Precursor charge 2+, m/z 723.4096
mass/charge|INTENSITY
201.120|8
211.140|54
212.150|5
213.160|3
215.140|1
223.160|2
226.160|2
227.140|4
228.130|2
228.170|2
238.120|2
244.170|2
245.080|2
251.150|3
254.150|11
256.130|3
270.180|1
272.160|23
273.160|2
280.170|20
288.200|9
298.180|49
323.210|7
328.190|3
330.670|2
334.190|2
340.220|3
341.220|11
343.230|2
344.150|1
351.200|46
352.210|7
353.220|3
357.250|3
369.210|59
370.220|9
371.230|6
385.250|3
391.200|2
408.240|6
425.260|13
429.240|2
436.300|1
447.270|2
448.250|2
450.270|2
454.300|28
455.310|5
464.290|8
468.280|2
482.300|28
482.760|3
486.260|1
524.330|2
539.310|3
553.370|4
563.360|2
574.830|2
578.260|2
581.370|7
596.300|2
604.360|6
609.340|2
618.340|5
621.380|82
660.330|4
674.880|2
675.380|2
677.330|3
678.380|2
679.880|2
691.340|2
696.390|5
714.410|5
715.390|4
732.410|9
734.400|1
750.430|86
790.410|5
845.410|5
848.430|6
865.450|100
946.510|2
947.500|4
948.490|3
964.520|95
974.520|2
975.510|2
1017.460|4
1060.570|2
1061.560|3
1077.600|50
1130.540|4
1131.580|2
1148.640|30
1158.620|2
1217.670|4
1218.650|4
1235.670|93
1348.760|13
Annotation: 865.450 is y7 | 964.520 is y8 | 1235.670 is y11 | 750.430 is y6 | 621.380 is y5 | 369.210 is b4 | 211.140 is b2 | 1077.600 is y9 | 298.180 is b3 | 351.200 is b4-H2O | 1148.640 is y10 | 454.300 is a5 | 482.300 is b5 | 272.160 is internal LSA | 280.170 is b3-H2O | 1348.760 is y12 | 425.260 is y3 | 341.220 is a4 | 254.150 is internal LSA-H2O | 732.410 is y6-H2O | 288.200 is y2 | 464.290 is b5-H2O | 581.370 is b6 | 408.240 is y3-NH3 | 848.430 is y7-NH3 | 604.360 is y5-NH3 | 371.230 is internal SALV | 696.390 is b7 | 714.410 is parent-H2O^2+ | 618.340 is y11^2+ | 1218.650 is y11-NH3 | 1217.670 is y11-H2O | 553.370 is a6 | 947.500 is y8-NH3 | 213.160 is internal LV | 251.150 is internal HI | 482.760 is y8^2+ | 539.310 is y9^2+ | 524.330 is y4 | 1060.570 is y9-NH3 | 1158.620 is b11 | 574.830 is y10^2+ | 678.380 is b7-H2O | 675.380 is y12^2+ M+1 | 609.340 is y11-H2O^2+ | 674.880 is y12^2+ | 946.510 is y8-H2O | 447.270 is internal PVHI | 563.360 is b6-H2O | 270.180 is a3
Candidates:
  PLSALVDEPVHIR (confidence 0.99)
Chemical formula: C65H108N18O19
Calculated mass: 1444.8038 Da
Protein: Bile acid-CoA:amino acid N-acyltransferase (Baat, Q63276)
Location: 8-20
Observed mass: 1444.805 Da

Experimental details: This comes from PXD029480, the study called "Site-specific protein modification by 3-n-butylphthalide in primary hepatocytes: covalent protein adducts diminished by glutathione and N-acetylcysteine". The sample was sourced from Rattus norvegicus. Proteins were digested with trypsin. Spectra were acquired on Q Exactive HF-X.